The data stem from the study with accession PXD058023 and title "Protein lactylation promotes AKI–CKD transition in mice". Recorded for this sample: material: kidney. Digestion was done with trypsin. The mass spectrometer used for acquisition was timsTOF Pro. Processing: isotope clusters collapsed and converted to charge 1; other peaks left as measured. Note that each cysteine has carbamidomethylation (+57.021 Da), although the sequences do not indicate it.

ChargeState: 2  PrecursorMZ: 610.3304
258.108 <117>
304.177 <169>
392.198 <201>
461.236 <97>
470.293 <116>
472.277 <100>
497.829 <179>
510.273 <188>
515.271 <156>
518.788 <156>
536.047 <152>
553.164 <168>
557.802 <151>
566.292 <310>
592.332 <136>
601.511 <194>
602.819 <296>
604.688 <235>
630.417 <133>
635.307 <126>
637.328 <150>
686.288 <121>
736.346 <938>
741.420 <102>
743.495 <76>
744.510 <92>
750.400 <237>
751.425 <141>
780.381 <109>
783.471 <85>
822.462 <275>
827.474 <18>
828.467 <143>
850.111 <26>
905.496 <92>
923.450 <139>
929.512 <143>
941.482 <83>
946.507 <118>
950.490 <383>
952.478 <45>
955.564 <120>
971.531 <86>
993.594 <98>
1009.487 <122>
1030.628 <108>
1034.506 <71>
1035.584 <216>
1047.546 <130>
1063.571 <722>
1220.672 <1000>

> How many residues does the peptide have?
It contains 10 residues.

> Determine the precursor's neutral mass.
With 1.00728 as the proton mass, (m/z − 1.00728) × 2 = 1218.646 Da.

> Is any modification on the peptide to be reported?
Yes. Modification list: hydroxyisobutyrylation on K4.

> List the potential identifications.
GVLK(+86.04)TGWMNK (high, 90%)

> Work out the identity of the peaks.
y6 = 736.346, y8 = 1063.571, y7 = 950.490, y3 = 392.198, b7 = 828.467, y5 = 635.307, b8-H2O = 941.482

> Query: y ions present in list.
y3, y5, y6, y7 and y8.

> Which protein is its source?
Trafficking protein particle complex subunit 11 (Trappc11, B2RXC1), residues 79 to 88.

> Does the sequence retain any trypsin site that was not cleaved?
The peptide contains none.